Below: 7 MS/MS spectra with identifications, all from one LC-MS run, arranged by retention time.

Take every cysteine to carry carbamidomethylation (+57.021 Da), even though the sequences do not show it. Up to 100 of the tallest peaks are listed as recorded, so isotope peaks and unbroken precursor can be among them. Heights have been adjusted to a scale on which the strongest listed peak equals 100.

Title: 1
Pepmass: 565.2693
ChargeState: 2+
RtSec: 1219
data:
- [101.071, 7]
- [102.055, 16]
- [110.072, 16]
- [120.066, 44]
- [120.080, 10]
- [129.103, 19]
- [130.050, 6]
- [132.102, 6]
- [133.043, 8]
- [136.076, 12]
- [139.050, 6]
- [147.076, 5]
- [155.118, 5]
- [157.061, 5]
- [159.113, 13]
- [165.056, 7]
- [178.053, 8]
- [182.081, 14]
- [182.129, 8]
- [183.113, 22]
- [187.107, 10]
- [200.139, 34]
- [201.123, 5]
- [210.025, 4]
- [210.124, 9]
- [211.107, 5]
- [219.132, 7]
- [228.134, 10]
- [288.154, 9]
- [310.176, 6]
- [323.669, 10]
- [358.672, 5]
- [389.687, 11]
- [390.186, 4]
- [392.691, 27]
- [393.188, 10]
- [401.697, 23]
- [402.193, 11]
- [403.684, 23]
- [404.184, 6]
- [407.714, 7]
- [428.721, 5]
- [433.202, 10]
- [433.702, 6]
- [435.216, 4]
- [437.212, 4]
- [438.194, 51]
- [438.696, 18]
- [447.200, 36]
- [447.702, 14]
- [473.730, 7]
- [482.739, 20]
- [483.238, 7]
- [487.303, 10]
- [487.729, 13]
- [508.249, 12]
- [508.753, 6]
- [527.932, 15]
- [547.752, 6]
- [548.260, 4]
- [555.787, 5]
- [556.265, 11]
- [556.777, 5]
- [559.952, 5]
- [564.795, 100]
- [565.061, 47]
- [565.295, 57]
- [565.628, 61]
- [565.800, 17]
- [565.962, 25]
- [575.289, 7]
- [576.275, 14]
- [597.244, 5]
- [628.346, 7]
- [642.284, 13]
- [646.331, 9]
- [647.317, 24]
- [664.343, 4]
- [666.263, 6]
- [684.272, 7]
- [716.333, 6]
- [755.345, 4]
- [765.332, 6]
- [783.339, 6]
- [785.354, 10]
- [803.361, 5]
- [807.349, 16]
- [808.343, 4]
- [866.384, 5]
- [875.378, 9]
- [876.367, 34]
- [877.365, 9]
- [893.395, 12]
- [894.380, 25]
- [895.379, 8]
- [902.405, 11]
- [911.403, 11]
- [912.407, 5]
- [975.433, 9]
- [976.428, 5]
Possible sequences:
  QVVEHACSVT	almost certain, 99%
Ion assignments: y1 120.066 | b8-H2O++ 447.200 | a2 200.139 | b8-NH3 894.380 | b6-NH3 647.317 | b7-H2O++ 403.684 | imm(H) 110.072 | y1-H2O 102.055 | b7-NH3 807.349 | b5-NH3 576.275 | b8-H2O++ isotope 447.702 | b8-H2O 893.395 | y8 902.405 | precursor-H2O++ 556.265 | b8 911.403 | b6-H2O++ 323.669 | b2 228.134 | b2-H2O 210.124 | y3-H2O 288.154 | b6-H2O 646.331 | imm(C(cam)) 133.043 | b8-NH3 isotope 895.379 | b5-H2O 575.289 | y2 219.132 | a1 101.071 | b3-NH3 310.176 | b7-H2O++ isotope 404.184 | b2-NH3 211.107 | y2-H2O 201.123 | b8 isotope 912.407 | int. VEHA 437.212 | b6 664.343

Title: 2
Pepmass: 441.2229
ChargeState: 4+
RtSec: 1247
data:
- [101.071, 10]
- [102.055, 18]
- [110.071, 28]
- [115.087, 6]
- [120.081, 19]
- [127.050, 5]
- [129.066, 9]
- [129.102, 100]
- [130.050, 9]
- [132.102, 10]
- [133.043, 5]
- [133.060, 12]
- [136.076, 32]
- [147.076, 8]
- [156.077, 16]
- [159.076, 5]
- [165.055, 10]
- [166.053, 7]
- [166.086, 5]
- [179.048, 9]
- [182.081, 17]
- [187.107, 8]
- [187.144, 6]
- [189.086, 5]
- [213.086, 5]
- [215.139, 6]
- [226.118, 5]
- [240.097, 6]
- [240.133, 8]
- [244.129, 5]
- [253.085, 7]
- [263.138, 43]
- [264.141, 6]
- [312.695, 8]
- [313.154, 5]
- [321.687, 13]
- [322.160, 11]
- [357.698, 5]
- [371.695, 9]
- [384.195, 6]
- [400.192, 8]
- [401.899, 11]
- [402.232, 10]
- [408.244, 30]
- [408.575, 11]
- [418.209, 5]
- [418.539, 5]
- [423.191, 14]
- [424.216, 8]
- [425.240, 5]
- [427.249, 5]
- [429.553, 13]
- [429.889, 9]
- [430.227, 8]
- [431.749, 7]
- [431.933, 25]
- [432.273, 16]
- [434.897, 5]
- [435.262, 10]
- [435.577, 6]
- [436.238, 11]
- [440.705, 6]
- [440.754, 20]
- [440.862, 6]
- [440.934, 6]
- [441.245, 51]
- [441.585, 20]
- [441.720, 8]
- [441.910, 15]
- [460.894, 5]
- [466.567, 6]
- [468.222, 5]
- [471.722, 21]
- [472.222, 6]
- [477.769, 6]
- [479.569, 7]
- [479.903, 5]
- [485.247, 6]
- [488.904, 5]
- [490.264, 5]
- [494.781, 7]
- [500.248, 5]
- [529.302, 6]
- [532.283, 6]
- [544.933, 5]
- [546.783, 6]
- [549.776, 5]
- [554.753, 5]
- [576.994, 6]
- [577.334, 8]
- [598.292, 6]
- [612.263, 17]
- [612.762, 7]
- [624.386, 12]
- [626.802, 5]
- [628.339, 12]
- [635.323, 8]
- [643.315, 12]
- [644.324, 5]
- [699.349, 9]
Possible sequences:
  RGADKDVKNNNGQTPF isolated at M+1	almost certain, 99%
Ion assignments: y2 263.138 | imm(F) 120.081 | b6 643.315 | b6++ 322.160 | imm(Q) 101.071 | b13++ 699.349 | b7++ 371.695 | b12++ 635.323 | b4 400.192 | b11-NH3++ 598.292 | b13+++ 466.567 | y2 isotope 264.141 | b12-NH3++ 626.802 | b6-H2O++ 313.154 | b10++ 549.776 | b14+++ 500.248 | y1 166.086

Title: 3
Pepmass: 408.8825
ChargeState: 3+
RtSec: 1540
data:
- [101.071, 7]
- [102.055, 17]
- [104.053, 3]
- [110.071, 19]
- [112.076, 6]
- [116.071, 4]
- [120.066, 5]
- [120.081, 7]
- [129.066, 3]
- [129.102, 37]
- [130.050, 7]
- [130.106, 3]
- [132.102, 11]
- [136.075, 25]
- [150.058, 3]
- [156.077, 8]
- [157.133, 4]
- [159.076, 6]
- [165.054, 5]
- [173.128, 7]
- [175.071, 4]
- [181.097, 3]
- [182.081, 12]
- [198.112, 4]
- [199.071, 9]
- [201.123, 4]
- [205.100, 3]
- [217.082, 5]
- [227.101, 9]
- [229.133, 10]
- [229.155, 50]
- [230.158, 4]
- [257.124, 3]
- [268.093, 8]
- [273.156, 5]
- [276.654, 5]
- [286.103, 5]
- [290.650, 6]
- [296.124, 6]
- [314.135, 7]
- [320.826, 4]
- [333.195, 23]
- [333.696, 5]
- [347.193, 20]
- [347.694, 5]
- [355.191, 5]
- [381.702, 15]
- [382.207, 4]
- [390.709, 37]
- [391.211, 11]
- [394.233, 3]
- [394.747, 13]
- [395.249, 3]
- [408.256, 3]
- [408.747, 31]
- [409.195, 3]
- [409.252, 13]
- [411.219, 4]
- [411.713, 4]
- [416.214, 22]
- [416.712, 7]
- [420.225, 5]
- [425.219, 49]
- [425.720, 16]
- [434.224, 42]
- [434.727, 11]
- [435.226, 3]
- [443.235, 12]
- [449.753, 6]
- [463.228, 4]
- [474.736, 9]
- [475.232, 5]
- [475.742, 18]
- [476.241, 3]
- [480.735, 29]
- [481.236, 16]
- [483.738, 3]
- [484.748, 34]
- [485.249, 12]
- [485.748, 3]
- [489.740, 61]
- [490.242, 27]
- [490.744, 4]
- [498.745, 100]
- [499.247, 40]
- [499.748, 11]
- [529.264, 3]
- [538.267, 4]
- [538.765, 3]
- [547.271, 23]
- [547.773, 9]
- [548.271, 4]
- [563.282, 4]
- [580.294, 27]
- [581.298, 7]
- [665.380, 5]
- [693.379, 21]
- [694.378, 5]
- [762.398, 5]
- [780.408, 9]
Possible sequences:
  ASQRHLSSEPL	almost certain, 99%
Ion assignments: b9++ 498.745 | b9-H2O++ 489.740 | y2 229.155 | b4-H2O 425.219 | b8++ 434.224 | b9++ isotope 499.247 | b7++ 390.709 | b5 580.294 | b9-H2O++ isotope 490.242 | b10++ 547.271 | b6 693.379 | b6++ 347.193 | imm(H) 110.071 | imm(E) 102.055 | b7-H2O++ 381.702 | b4 443.235 | b9++ 2nd isotope 499.748 | b8++ isotope 434.727 | b7++ isotope 391.211 | y1 132.102 | b10++ isotope 547.773 | int. EP 227.101 | int. SE-H2O 199.071 | b7 780.408 | int. LS-CO 173.128 | int. SEP 314.135 | imm(Q) 101.071 | b5 isotope 581.298 | b5++ 290.650 | int. SEP-H2O 296.124 | b2 159.076 | b7-H2O 762.398 | b6 isotope 694.378 | a6 665.380 | b6++ isotope 347.694 | int. SE 217.082 | b9-H2O++ 2nd isotope 490.744 | y2 isotope 230.158 | int. SS 175.071 | int. LS 201.123 | b10++ 2nd isotope 548.271 | b10-H2O++ 538.267 | b7-H2O++ isotope 382.207 | b8++ 2nd isotope 435.226 | b10-H2O++ isotope 538.765

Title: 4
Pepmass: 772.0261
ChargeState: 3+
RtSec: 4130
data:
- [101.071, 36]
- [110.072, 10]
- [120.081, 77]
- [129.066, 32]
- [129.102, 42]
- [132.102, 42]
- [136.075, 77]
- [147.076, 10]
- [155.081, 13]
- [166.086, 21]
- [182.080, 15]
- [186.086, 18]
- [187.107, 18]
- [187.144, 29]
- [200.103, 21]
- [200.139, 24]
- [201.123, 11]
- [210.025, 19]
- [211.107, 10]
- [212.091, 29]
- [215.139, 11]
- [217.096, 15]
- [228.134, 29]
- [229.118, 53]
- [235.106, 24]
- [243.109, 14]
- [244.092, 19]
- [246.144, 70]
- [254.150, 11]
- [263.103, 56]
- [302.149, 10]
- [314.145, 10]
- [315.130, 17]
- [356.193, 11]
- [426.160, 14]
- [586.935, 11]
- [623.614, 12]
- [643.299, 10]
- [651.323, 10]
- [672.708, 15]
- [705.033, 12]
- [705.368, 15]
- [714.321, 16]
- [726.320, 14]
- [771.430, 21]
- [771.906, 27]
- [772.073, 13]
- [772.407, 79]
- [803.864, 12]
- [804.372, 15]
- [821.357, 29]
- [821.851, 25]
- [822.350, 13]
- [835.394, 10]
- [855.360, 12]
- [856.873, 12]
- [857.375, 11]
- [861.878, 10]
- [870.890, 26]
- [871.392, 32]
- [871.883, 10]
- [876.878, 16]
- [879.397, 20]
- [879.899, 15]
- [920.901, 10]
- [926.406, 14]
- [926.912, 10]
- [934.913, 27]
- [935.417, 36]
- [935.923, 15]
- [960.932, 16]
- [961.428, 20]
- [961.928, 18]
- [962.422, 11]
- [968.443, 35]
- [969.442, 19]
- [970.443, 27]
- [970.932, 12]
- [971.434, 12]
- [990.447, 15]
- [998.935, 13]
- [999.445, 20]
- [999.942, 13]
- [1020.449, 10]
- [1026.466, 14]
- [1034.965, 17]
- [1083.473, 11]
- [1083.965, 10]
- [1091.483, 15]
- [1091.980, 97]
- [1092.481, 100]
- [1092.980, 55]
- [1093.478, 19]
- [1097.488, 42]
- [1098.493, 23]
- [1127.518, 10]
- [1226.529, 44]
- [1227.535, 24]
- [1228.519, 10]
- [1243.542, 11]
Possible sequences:
  FDYSGRELEEKDGDVQAGANL isolated at M+1	almost certain, 99%
Ion assignments: b20++ 2nd isotope 1092.481 | b20++ isotope 1091.980 | imm(F) 120.081 | imm(Y) 136.075 | y2 246.144 | b2 263.103 | b20++ 3rd isotope 1092.980 | y2-NH3 229.118 | b10 1226.529 | b9 1097.488 | y1 132.102 | b16++ isotope 935.417 | imm(Q) 101.071 | b8 968.443 | b15++ isotope 871.392 | int. AG 129.066 | y2-H2O 228.134 | b14++ 821.357 | b16++ 934.913 | b17++ 970.443 | b15++ 870.890 | b14++ isotope 821.851 | a2 235.106 | b10 isotope 1227.535 | b9 isotope 1098.493 | int. QA 200.103 | b18++ isotope 999.445 | b8 isotope 969.442 | int. AN 186.086 | b16++ 2nd isotope 935.923 | b20++ 1091.483 | b18-NH3++ 990.447 | b16-NH3++ 926.406 | b6 726.320 | int. GAN 243.109 | b3 426.160 | b18++ 998.935 | b18++ 2nd isotope 999.942 | b14++ 2nd isotope 822.350 | b7 855.360 | y4-H2O 356.193 | int. AGAN 314.145 | b15-H2O++ 861.878 | b16-NH3++ isotope 926.912

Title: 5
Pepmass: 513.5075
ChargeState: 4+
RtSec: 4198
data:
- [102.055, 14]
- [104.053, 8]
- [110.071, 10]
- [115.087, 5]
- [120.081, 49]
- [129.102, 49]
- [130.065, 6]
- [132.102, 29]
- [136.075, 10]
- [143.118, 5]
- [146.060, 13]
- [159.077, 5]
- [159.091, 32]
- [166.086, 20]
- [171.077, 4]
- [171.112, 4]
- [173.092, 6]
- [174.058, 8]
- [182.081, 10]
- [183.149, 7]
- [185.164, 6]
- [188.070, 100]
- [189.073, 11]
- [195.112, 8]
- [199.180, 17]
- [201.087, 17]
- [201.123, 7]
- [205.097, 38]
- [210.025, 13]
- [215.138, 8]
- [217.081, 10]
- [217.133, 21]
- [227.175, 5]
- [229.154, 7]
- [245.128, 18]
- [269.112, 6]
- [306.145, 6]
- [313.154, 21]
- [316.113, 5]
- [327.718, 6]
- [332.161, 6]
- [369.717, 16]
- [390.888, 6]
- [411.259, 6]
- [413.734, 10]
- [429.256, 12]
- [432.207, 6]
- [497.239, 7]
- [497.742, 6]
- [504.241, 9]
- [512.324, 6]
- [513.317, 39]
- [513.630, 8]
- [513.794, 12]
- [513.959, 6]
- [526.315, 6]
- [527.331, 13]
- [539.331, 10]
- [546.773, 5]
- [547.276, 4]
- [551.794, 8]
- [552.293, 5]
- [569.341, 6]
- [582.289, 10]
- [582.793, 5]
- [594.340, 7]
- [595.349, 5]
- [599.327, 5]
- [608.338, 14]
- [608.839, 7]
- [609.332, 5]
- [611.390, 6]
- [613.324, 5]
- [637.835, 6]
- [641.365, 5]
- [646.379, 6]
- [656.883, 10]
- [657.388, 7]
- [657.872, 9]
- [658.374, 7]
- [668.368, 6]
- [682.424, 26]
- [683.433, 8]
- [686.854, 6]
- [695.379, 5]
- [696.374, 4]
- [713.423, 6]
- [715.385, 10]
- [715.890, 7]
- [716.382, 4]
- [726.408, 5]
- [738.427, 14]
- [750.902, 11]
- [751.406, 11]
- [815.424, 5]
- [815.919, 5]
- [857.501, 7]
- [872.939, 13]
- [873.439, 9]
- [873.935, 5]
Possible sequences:
  KSTDGSRKELIVDAEDTW isolated at M+1	almost certain, 99%
Ion assignments: y1 205.097 | imm(W) 159.091 | b11++ 608.338 | imm(E) 102.055 | b16++ 872.939 | b14++ isotope 751.406 | b14++ 750.902 | b13++ 715.385 | b16+++ 582.289 | b16++ isotope 873.439 | b12++ 657.872 | b10++ 551.794 | b13++ isotope 715.890 | b11++ isotope 608.839 | b12++ isotope 658.374 | b4 432.207 | y2 306.145 | b10++ isotope 552.293 | b16++ 2nd isotope 873.935 | b15++ 815.424 | b15++ isotope 815.919 | b11-H2O++ 599.327

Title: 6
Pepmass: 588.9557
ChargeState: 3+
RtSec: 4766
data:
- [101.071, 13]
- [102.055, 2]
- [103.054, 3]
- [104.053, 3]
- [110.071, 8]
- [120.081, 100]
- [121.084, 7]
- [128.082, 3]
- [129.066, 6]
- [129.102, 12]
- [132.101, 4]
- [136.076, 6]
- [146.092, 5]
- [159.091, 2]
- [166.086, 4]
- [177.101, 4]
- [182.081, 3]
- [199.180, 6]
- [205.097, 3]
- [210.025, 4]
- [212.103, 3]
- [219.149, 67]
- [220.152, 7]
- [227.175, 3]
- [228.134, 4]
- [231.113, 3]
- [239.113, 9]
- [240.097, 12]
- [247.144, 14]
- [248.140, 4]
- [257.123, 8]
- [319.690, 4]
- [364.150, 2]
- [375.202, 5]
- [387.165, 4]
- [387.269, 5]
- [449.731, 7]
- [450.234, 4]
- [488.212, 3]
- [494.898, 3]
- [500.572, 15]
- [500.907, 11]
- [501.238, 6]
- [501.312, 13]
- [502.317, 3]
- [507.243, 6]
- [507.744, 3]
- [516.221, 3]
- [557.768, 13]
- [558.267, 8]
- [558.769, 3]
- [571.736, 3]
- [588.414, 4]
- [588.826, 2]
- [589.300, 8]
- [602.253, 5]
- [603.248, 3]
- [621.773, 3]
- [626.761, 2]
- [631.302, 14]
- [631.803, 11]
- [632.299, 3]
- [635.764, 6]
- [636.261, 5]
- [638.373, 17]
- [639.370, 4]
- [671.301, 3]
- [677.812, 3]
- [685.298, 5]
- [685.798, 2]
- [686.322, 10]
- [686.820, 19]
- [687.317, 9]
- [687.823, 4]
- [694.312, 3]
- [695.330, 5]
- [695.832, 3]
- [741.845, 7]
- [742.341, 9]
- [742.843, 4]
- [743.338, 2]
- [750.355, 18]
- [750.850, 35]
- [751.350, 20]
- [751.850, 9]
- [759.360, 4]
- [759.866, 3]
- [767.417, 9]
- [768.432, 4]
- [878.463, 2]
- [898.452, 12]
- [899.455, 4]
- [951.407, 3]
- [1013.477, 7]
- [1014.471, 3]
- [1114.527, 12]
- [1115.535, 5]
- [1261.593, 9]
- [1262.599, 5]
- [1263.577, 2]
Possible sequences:
  FVQQFTDMEHNRVL isolated at M+1	almost certain, 99%
Ion assignments: imm(F) 120.081 | a2 219.149 | y12-NH3++ 750.850 | y12-NH3++ isotope 751.350 | y11-NH3++ 686.820 | y12-H2O++ 750.355 | y5 638.373 | b2 247.144 | y10++ 631.302 | imm(Q) 101.071 | y4 501.312 | y9++ 557.768 | y7 898.452 | y9 1114.527 | y10++ isotope 631.803 | y11-H2O++ 686.322 | y10 1261.593 | y12-NH3++ 2nd isotope 751.850 | y6 767.417 | y11-NH3++ isotope 687.317 | int. QQ 257.123 | y9++ isotope 558.267 | imm(H) 110.071 | y8 1013.477 | a2 isotope 220.152 | imm(F) isotope 121.084 | y7++ 449.731 | y8++ 507.243 | b3 375.202 | y9 isotope 1115.535 | y3 387.269 | y10 isotope 1262.599 | y11++ 695.330 | y5 isotope 639.370 | y1 132.101 | y7++ isotope 450.234 | y5++ 319.690 | y11-NH3++ 2nd isotope 687.823 | y12++ 759.360 | int. VQ 228.134 | y7 isotope 899.455 | y12++ isotope 759.866 | y11++ isotope 695.832 | y9++ 2nd isotope 558.769 | y8++ isotope 507.744 | imm(M) 104.053 | y4 isotope 502.317 | imm(E) 102.055 | int. FTD 364.150

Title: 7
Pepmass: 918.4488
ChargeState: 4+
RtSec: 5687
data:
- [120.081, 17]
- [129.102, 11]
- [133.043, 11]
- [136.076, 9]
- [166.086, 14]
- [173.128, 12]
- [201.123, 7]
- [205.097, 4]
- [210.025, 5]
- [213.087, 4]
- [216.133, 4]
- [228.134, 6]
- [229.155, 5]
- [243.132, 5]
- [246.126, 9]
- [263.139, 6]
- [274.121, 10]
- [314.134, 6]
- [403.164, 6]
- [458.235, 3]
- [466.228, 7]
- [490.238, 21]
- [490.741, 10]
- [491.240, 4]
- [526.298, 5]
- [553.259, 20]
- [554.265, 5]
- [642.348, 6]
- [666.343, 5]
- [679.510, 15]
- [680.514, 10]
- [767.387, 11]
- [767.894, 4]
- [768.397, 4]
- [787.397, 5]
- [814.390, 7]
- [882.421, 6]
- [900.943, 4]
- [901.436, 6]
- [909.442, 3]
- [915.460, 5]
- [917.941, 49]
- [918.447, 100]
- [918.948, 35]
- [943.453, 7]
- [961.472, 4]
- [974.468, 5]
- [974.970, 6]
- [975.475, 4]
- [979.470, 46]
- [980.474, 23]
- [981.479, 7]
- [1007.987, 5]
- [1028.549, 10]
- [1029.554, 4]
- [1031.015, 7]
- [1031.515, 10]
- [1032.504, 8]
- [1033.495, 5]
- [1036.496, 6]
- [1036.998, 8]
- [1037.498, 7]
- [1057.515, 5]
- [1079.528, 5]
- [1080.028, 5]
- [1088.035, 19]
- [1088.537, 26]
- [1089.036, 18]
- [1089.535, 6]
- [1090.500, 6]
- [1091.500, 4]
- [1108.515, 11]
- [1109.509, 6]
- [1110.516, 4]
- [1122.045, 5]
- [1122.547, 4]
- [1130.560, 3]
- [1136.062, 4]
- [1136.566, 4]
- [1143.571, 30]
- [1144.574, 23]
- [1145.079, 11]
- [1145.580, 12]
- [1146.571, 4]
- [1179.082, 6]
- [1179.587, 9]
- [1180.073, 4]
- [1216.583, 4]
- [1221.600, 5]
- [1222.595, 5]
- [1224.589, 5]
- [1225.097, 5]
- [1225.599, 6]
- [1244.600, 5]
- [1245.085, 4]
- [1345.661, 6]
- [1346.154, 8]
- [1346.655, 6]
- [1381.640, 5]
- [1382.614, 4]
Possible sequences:
  SITTRNNQLDPTSKEDFLNICIEPDTISKGDF isolated at M+2	almost certain, 99%
Ion assignments: precursor++++ 917.941 | y9 979.470 | b10 1143.571 | b19++ isotope 1088.537 | b10 isotope 1144.574 | y9 isotope 980.474 | y9++ 490.238 | y5 553.259 | b19++ 1088.035 | b19++ 2nd isotope 1089.036 | imm(F) 120.081 | y1 166.086 | b10 2nd isotope 1145.580 | a2 173.128 | y10 1108.515 | y7 767.387 | imm(C(cam)) 133.043 | b9 1028.549 | y9++ isotope 490.741 | b18++ isotope 1031.515 | int. IC 274.121 | int. IC-CO 246.126 | b23++ isotope 1346.154 | y4 466.228 | b18++ 1031.015 | y9 2nd isotope 981.479 | b2 201.123 | int. LN 228.134 | b17++ isotope 974.970 | y8 882.421 | y10-H2O 1090.500 | int. PDTISK 642.348 | b23++ 2nd isotope 1346.655 | int. DPT 314.134 | int. CIE 403.164 | y10 isotope 1109.509 | b19++ 3rd isotope 1089.535 | b21++ 2nd isotope 1225.599 | b23++ 1345.661 | y5 isotope 554.265 | b19-NH3++ isotope 1080.028 | y6 666.343 | y11 1221.600 | y11 isotope 1222.595 | y12 1381.640 | b8 915.460 | b17++ 974.468 | b21++ 1224.589 | b7 787.397 | int. IE 243.132 | b19-NH3++ 1079.528 | b21++ isotope 1225.097 | y10-H2O isotope 1091.500 | b9 isotope 1029.554 | y25+++ 961.472 | b17++ 2nd isotope 975.475 | y10 2nd isotope 1110.516 | int. SK 216.133 | y7 isotope 768.397 | int. DP 213.087 | b20-NH3++ 1136.062 | b20-NH3++ isotope 1136.566 | y9++ 2nd isotope 491.240 | b8++ 458.235

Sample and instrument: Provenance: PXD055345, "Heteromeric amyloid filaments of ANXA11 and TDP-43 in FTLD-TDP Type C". The analysed material came from Homo sapiens. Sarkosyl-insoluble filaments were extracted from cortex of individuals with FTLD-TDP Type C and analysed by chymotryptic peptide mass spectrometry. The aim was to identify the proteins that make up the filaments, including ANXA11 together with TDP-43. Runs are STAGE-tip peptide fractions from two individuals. Experimental condition: material: prefrontal cortex, sarkosyl-insoluble filament extract; clinical group: FTLD-TDP type C; extract: sarkosyl-insoluble, chymotrypsin digest; fraction: 1. The peptides come from proteins digested with chymotrypsin. Acquired on Q Exactive Plus with HCD.